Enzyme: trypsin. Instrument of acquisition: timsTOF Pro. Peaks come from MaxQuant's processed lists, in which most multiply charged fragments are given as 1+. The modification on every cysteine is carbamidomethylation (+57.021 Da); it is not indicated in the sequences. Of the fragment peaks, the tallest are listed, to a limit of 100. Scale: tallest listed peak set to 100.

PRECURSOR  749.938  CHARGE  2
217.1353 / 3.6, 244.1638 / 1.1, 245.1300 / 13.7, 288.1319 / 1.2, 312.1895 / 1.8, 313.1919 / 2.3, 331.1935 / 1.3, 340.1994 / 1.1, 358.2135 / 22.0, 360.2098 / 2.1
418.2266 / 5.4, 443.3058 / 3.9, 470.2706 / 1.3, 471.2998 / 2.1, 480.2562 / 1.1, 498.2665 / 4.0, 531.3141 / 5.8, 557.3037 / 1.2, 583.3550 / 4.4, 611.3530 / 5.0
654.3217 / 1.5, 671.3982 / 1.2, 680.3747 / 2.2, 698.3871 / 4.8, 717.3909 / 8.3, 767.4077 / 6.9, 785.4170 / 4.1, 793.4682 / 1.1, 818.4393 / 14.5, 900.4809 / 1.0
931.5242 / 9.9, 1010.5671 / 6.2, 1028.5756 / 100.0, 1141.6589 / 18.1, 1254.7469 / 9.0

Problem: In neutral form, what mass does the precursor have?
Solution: The value is 1497.861 Da, the product of (m/z − 1.00728) and 2.

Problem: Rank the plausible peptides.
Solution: LMLLPLTWLSSPK
Confidence: 99%

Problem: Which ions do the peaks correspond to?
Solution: 244.1638 -> y2; 331.1935 -> y3; 418.2266 -> y4; 531.3141 -> y5; 717.3909 -> y6; 818.4393 -> y7; 931.5242 -> y8; 1028.5756 -> y9; 1141.6589 -> y10; 1254.7469 -> y11; 245.1300 -> b2; 358.2135 -> b3; 471.2998 -> b4; 313.1919 -> y3-H2O; 1010.5671 -> y9-H2O; 340.1994 -> b3-H2O; 217.1353 -> a2; 443.3058 -> a4; 288.1319 -> internal-TW; 312.1895 -> internal-PLT; 498.2665 -> internal-PLTW; 611.3530 -> internal-PLTWL; 698.3871 -> internal-PLTWLS

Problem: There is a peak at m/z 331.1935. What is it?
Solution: m/z 331.1935 corresponds to y3, i.e. the last 3 residues (SPK), charge 1+.

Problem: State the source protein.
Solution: NADH-ubiquinone oxidoreductase chain 4 (Mtnd4, P03911), residues 9 to 21 (other genes whose proteins hold it: 2).